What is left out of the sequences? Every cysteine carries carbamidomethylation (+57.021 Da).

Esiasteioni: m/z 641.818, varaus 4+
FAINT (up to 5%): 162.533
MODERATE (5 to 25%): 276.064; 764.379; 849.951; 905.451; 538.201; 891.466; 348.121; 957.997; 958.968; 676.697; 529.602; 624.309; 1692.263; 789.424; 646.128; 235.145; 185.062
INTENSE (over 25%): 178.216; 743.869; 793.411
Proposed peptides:
1. DCYVLSQLVGEK(gg)GHVTGIDMTK | tentative
2. DCYVLSQLVGEKGHVTGIDMTK(gg) | doubtful
The site of the modification is ambiguous.
Measured neutral mass: 2563.243 Da
Labelled peaks (first sequence):
* 276.064 = b2+
* 538.201 = b4+
* 743.869 = y13++
* 793.411 = y14++
* 849.951 = y15++
* 905.451 = y16-NH3++

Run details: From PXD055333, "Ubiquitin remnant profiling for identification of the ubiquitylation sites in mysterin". The sample material stems from Homo sapiens. Experimental condition: strain: HEK293T; material: cells; genotype: mysterin ATPase mutant (K2426A/K2775A) overexpression; extract: K-ε-GG ubiquitin remnant peptide enrichment. Enzyme: trypsin. Fragment spectra were generated by HCD and measured on Orbitrap Fusion Lumos.